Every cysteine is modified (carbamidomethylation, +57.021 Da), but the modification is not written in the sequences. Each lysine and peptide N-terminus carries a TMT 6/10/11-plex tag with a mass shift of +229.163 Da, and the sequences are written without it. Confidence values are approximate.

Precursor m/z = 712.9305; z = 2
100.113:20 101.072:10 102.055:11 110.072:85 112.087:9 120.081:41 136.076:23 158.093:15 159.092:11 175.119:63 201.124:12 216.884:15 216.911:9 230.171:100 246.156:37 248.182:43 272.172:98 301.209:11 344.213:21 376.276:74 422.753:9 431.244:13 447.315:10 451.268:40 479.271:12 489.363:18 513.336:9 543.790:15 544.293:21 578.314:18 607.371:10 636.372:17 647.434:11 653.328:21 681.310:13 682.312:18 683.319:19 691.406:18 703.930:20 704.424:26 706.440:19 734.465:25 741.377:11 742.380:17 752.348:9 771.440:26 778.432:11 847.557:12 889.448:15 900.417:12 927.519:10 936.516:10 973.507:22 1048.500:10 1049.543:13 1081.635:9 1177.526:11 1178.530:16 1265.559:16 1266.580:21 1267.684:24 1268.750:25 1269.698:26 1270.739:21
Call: NSFISSALK
Confidence in the match: 0.99
Close rivals: none
Mods: only the fixed ones; Precursor mass error: +1.7 ppm; Matched intensity: 30%; Source protein: Membrane-bound transcription factor site-1 protease (Mbtps1, Q9WTZ3); Species: Rattus norvegicus; Neutral mass: 1423.846 Da; Stretches of unproven order: S6-A7
Interpreted peaks: y(1) (376.276), y(2) (489.363), y(4) (647.434), y(5) (734.465), y(6) (847.557), y(8) (1081.635), b(1) (344.213), b(2) (431.244), b(3) (578.314), b(4) (691.406), b(5) (778.432), b(7) (936.516), p-H2O²⁺ (703.930), p-NH3²⁺ (704.424), imm F (120.081), tag ion (230.171)

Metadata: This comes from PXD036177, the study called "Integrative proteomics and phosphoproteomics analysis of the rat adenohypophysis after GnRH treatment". Sample species: Rattus norvegicus. Conditions of this sample: material: adenohypophysis; multiplexed conditions: negative control and GnRH (gonadorelin) treated. The peptides result from digestion with trypsin. Measured on Q Exactive HF (HCD).